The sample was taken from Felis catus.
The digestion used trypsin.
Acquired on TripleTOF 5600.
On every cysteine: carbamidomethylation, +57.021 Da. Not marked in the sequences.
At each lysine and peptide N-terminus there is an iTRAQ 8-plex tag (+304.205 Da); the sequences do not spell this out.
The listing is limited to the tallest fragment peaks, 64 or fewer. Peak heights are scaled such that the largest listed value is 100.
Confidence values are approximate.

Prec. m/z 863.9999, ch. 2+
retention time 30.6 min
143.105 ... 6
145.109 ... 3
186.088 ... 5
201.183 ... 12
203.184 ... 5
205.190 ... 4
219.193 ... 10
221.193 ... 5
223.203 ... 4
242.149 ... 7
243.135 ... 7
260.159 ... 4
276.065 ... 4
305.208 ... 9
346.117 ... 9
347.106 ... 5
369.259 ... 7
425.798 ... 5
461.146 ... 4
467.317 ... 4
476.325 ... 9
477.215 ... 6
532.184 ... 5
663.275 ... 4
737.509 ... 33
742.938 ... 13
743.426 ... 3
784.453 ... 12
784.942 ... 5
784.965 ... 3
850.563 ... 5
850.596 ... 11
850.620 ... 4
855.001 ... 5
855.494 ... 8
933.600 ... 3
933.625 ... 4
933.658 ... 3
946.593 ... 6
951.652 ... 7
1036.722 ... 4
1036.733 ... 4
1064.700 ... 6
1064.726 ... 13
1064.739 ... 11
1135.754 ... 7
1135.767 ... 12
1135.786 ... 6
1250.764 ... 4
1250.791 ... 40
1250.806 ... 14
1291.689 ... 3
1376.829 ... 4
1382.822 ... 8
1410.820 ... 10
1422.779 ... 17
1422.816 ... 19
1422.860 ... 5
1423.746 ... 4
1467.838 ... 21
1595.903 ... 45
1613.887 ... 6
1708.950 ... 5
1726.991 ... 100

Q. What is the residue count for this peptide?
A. Length: 10 residues.

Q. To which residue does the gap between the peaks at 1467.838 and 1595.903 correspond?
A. The gap equals 128.065 and corresponds to glutamine (Q), which has a residue mass of 128.059.

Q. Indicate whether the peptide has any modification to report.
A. No, none.

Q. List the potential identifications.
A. KITIADCGQI
Assignment confidence: firm

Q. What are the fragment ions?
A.
ion	m/z
y2-H2O	242.15
y2-NH3	243.14
y2	260.16
CGQ internal	346.12
DCGQ internal	461.15
y4	477.22
y6	663.28
b1	737.51
b2	850.60
p-H2O²⁺	855.00
p-NH3²⁺	855.49
b3-H2O	933.63
b3	951.65
a4	1036.73
b4	1064.73
b5	1135.77
b6	1250.79
a7	1382.82
b7	1410.82
b8	1467.84
b9	1595.90
p	1726.99

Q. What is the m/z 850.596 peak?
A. Assignment for m/z 850.596: b2, i.e. the first 2 residues (KI), charge 1+.

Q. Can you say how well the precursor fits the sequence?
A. The mass error is -3.3 ppm, as the calculated m/z is 864.0027.

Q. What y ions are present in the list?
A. y2, y4 and y6.